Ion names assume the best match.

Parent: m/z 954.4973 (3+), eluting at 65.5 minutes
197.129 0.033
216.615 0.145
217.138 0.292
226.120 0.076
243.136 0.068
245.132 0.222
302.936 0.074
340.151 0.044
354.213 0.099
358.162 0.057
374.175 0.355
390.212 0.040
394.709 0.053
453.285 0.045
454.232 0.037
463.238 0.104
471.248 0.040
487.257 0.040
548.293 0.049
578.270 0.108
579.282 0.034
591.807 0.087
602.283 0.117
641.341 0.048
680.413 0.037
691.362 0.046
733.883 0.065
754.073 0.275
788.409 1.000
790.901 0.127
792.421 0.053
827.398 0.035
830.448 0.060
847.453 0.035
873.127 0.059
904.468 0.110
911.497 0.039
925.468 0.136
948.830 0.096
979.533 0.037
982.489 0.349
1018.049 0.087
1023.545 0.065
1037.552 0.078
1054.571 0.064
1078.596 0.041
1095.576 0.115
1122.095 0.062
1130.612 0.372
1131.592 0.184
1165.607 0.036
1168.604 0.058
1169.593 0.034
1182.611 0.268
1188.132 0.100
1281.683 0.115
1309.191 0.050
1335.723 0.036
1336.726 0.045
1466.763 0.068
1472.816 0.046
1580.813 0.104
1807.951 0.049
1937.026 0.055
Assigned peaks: 390.212 y4 | 578.270 y6 | 691.362 y7 | 788.409 y8 | 394.709 y8++ | 925.468 y9 | 463.238 y9++ | 982.489 y10 | 1095.576 y11 | 548.293 y11++ | 1182.611 y12 | 591.807 y12++ | 1466.763 y16 | 733.883 y16++ | 847.453 y18++ | 1807.951 y19 | 904.468 y19++ | 1018.049 y21++ | 1130.612 y23++ | 1188.132 y24++ | 1309.191 y26++ | 873.127 y26+++ | 245.132 b2 | 374.175 b3 | 487.257 b4 | 602.283 b5 | 827.398 b7 | 1054.571 b9 | 1168.604 b10 | 1281.683 b11 | 641.341 b11++ | 1580.813 b15 | 790.901 b15++ | 1937.026 b19 | 1037.552 b20++ | 454.232 y9-H2O++ | 1122.095 y23-NH3++ | 217.138 a2 | 948.830 p-NH3+++ | 226.120 internal PQ | 243.136 internal LE | 340.151 internal EID-H2O | 354.213 internal PQK | 358.162 internal EID | 453.285 internal PQKV | 471.248 internal LEID | 680.413 internal PQKVNI
First choice: MLEIDPQKVNINGGAVSLGHPIGMSGAR (99%)
Mods: none
Chemical formula: C122H205N37O38S2
Calculated mass: 2860.4688 Da
Precursor mass error: +0.5 ppm
From protein: Acetyl-CoA acetyltransferase, mitochondrial (ACAT1, P24752)
Position in protein: 366-393

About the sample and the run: The biological material was derived from Homo sapiens. Conditions of this sample: strain: HEK293; material: cells; extract: FLAG immunoprecipitation. Digested with trypsin. The spectra come from Q Exactive HF, and fragmentation was by HCD.